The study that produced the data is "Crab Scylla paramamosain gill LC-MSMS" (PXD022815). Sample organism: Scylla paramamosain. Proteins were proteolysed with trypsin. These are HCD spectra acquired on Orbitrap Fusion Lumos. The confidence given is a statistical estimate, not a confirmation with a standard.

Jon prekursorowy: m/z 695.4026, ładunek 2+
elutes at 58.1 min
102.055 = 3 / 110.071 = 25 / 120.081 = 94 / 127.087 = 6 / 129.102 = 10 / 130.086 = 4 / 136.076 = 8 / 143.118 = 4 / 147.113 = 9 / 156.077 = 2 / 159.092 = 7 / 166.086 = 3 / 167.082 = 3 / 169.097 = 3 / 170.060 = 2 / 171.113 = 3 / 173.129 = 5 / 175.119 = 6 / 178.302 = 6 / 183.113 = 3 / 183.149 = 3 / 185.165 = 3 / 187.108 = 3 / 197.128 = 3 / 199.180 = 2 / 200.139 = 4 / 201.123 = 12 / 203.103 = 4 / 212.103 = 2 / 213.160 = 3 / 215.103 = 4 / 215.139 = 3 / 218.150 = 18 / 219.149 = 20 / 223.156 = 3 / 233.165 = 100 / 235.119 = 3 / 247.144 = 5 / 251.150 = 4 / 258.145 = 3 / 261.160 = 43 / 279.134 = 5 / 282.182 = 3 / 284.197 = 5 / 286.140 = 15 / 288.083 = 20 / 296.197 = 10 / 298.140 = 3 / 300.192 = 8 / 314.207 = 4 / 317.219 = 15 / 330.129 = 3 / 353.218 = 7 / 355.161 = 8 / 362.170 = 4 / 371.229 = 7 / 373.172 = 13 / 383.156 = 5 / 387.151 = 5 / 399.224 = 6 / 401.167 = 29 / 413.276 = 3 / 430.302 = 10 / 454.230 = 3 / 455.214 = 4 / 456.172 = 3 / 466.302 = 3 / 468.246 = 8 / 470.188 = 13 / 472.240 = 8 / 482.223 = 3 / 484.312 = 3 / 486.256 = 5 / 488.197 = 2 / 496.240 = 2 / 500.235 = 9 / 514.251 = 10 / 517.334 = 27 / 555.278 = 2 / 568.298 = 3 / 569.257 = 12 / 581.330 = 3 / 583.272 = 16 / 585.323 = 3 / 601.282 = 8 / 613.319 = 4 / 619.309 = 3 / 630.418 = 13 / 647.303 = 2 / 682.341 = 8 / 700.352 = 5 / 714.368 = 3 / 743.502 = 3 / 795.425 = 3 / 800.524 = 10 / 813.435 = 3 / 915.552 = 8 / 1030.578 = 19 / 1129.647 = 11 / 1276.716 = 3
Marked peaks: y1 +K = 147.113, y2 +A = 218.150, y3 +V = 317.219, y4 +L = 430.302, y5 +S = 517.334, y6 +I = 630.418, y7 +L = 743.502, y8 +G = 800.524, y9 +D = 915.552, y10 +D = 1030.578, y11 +V = 1129.647, y12 +F = 1276.716, b2 +IF = 261.160, b6 = 647.303, y1-H2O = 129.102, y1-NH3 = 130.086, y2-H2O = 200.139, y2-NH3 = 201.123, y3-NH3 = 300.192, y4-NH3 = 413.276, a2 = 233.165, a6 = 619.309, int GL-CO = 143.118, int GL = 171.113, int LV-CO = 185.165, int VD-CO = 187.108, int LV = 213.160, int VD = 215.103, int FV-CO = 219.149, int FV = 247.144, int GLI = 284.197, int DGL = 286.140, int DDG = 288.083, int LIS-H2O = 296.197, int LIS = 314.207, int VDD = 330.129, int FVD = 362.170, int GLIS = 371.229, int VDDG = 387.151, int DGLI = 399.224, int DDGL = 401.167, Imm-F = 120.081
Plausible peptides:
* IFVDDGLISLVAK (very strong)
Chemical formula: C65H108N14O19
Backbone bonds with an ion: 12 of 12
Protein match: Pyruvate kinase (O3P69_019659, A0AAW0SXD5)
Position in protein: 168-180
Species: Scylla paramamosain
Precursor neutral mass: 1388.791 Da
Order taken from the database: none